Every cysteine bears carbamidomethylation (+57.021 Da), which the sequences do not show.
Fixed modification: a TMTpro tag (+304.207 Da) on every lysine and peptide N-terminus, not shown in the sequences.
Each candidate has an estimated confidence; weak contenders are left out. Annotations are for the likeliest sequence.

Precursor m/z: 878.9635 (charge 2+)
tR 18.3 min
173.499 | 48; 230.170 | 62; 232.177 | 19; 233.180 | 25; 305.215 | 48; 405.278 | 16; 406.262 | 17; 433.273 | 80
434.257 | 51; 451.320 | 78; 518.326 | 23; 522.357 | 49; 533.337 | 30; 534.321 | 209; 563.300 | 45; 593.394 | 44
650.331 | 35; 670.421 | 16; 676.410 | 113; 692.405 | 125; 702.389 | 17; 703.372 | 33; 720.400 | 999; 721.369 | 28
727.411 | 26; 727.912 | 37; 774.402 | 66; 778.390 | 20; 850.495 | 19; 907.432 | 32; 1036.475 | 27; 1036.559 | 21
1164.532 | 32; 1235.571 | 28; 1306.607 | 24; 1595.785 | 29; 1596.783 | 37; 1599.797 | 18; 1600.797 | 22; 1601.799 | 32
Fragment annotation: y1 +K at 451.320; y2 +A at 522.357; y3 +A at 593.394; y5 +EQ at 850.495; y7 +GE at 1036.559; b1 +E at 434.257; b2 +E at 563.300; b3 +S at 650.331; b4 +A at 721.369; b5 +G at 778.390; b6 +E at 907.432; b7 +E at 1036.475; b8 +Q at 1164.532; b9 +A at 1235.571; b10 +A at 1306.607; a1 at 406.262; whole tag at 305.215
Candidate: EESAGEEQAAK [99%]
PTMs: only the fixed ones | Calculated monoisotopic mass: 1755.9136 Da | Error: -0.7 ppm | Intensity explained: 22% | Backbone bonds with an ion: 10 of 10 | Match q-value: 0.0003 | Source protein: Neurofilament light polypeptide (Nefl, P19527) | Residues: 529-539 | Species: Rattus norvegicus | Observed mass: 1755.912 Da | Residues whose order the peaks leave open: none

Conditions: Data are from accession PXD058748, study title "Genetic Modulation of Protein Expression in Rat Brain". Taxonomy: Rattus norvegicus. Proteins were proteolysed with trypsin. For these measurements the instrument was Orbitrap Fusion and fragmentation was done by HCD.